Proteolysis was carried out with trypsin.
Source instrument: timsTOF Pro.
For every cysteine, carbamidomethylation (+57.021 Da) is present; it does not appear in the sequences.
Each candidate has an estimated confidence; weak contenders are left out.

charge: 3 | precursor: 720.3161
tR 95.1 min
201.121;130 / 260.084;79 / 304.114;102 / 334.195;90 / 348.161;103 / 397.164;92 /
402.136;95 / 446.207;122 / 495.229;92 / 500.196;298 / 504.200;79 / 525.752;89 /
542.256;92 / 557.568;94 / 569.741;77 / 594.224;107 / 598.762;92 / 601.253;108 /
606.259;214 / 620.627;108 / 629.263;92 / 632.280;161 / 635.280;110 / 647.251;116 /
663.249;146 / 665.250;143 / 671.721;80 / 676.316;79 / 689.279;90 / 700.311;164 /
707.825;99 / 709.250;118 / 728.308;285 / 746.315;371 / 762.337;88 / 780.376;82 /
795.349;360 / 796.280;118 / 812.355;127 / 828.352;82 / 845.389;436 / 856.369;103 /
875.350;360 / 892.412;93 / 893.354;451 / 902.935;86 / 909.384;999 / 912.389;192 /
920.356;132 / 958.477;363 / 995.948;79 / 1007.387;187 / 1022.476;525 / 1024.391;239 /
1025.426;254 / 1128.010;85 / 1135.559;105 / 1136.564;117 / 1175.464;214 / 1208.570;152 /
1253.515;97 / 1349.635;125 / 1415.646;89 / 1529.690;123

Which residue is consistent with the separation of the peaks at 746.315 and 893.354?
gap=147.039; residue=methionine (M) with oxidation; residue mass=147.035

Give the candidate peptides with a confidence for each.
DLDSDTVM[+15.9949]MLINYM[+15.9949]YFR
Certainty: 0.90
Other candidates: DLDSDTVMM[+15.9949]LINYM[+15.9949]YFR - 0.05
Localization is not certain.

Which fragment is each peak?
m/z 201.121: a2
m/z 304.114: int. SDT
m/z 632.280: y4
m/z 647.251: b6
m/z 728.308: b7-H2O
m/z 746.315: b7
m/z 795.349: y5
m/z 845.389: y6-CH4SO
m/z 875.350: b8-H2O
m/z 893.354: b8
m/z 909.384: y6
m/z 958.477: y7-CH4SO
m/z 1022.476: y7
m/z 1024.391: b9
m/z 1135.559: y8
m/z 1136.564: y8 13C
m/z 1349.635: y10-CH4SO